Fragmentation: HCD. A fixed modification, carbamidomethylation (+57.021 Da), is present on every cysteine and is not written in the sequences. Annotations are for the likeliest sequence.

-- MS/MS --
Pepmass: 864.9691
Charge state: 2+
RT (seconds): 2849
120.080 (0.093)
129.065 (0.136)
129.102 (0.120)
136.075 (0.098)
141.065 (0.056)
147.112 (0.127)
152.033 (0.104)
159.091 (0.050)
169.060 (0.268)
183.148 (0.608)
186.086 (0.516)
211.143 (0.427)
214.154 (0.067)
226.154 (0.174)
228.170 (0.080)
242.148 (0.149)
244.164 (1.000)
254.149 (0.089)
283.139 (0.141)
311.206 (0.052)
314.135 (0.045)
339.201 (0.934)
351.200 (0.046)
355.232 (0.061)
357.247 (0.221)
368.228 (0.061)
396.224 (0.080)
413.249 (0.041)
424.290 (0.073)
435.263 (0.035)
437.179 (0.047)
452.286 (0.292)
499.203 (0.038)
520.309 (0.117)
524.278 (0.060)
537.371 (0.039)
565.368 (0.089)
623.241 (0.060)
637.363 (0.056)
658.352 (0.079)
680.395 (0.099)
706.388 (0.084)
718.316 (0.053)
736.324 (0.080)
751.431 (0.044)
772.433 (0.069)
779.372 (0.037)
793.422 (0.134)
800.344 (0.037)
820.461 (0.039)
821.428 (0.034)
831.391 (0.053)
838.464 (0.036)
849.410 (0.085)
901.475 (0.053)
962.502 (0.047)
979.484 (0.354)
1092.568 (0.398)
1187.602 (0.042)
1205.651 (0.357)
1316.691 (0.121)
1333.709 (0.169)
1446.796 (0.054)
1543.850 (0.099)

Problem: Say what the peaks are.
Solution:
y1	147.11
y2	244.16
y3	357.25
y4	520.31
y5	706.39
y6	793.42
y8	979.48
y9	1092.57
y10	1205.65
y11	1333.71
y12	1446.80
y13	1543.85
y13(2+)	772.43
b2	186.09
b3	283.14
b4	396.22
b5	524.28
b6	637.36
y1-H2O	129.10
y2-H2O	226.15
y11-NH3	1316.69
y11-H2O(2+)	658.35
b2-NH3	169.06
a4	368.23
internal PL-CO	183.15
internal PL	211.14
internal LQ-CO	214.15
internal LQ	242.15
internal QPL	339.20
internal LQL	355.23
internal SWY	437.18
internal PLQL	452.29
internal PLQLL	565.37
internal PLQLLD	680.40
imm Y	136.08
imm W	159.09

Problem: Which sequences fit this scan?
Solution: GQPLQLLDASWYLPK
How sure: 0.99